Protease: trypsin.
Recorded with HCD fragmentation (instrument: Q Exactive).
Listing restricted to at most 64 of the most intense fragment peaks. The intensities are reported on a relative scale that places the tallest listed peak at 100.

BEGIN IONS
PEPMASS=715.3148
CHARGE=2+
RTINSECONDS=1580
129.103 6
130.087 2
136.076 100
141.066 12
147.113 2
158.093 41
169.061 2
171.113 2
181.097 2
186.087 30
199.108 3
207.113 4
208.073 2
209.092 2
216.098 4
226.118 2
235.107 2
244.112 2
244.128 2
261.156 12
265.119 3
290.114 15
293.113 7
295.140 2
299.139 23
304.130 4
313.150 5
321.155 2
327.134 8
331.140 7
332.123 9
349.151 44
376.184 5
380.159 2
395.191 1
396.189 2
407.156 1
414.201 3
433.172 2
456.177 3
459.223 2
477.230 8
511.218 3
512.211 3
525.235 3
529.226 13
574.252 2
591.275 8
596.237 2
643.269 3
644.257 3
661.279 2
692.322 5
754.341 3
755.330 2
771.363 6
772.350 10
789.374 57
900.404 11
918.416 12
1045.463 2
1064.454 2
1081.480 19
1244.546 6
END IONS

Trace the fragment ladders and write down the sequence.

Precursor record: m/z 715.3148 | charge 2+ | neutral mass 1428.615 Da.

y series (read from the C-terminus; start 19.018, water plus a proton):
y1 147.113: +128.095 = K
y2 261.156: +114.043 = N
y3 376.184: +115.028 = D
y4 477.230: +101.046 = T
y5 591.275: +114.045 = N
y6 692.322: +101.047 = T
y7 789.374: +97.052 = P
y8 918.416: +129.042 = E
y9 1081.480: +163.064 = Y
y10 1244.546: +163.066 = Y
Whole peptide (MH+) minus the last y ion: 185.08 = a gap that could be A + N, or G + Q

b ladder (N-terminus first), start = proton (1.007):
b2 186.087: +185.080 = a gap that could be A + N, or G + Q
b3 349.151: +163.064 = Y
b4 512.211: +163.060 = Y

Result: [185.080 Da]YYEPTNTDNK, incomplete where a mass is shown.

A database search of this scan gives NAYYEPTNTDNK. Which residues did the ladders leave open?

185.080 Da is NA, whose residues add up to 185.080.
Peptide mass: 1428.616 Da (calculated).

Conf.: near certain
Assignments:
147.11	y1
261.16	y2
376.18	y3
477.23	y4
591.28	y5
692.32	y6
789.37	y7
395.19	y7(2+)
918.42	y8
1081.48	y9
1244.55	y10
186.09	b2
349.15	b3
512.21	b4
129.10	y1-H2O
130.09	y1-NH3
244.13	y2-NH3
459.22	y4-H2O
574.25	y5-NH3
771.36	y7-H2O
772.35	y7-NH3
900.40	y8-H2O
1064.45	y9-NH3
169.06	b2-NH3
331.14	b3-H2O
332.12	b3-NH3
158.09	a2
321.16	a3
171.11	internal PT-CO
181.10	internal PT-H2O
199.11	internal PT
207.11	internal AY-CO
216.10	internal TN
235.11	internal AY
265.12	internal YE-CO
293.11	internal YE
295.14	internal PTN-H2O
299.14	internal YY-CO
313.15	internal PTN
327.13	internal YY
414.20	internal PTNT
456.18	internal YYE
529.23	internal PTNTD
643.27	internal PTNTDN
136.08	imm Y